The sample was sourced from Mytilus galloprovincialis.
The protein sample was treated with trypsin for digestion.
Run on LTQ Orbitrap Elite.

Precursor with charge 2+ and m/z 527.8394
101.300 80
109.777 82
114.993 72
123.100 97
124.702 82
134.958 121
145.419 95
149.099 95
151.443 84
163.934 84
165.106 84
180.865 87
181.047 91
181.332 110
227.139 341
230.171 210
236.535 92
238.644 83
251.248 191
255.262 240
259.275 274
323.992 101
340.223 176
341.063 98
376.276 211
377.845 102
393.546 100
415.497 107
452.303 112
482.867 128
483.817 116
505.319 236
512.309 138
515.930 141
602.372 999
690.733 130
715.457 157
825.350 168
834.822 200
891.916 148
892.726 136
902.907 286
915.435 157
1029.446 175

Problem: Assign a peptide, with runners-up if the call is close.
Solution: [+42.0106]-ALILPEK[+229.1629]
ID confidence: confident, 98%
Competing matches: none

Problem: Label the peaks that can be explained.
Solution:
mz,ion
227.139,b2
230.171,intact tag
340.223,b3
376.276,y1
505.319,y2
602.372,y3
715.457,y4

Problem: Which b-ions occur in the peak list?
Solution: b2 and b3.

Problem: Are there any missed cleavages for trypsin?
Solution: There are none.

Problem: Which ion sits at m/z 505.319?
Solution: m/z 505.319 is assigned as y2, that is, the last 2 residues (EK), charge 1+.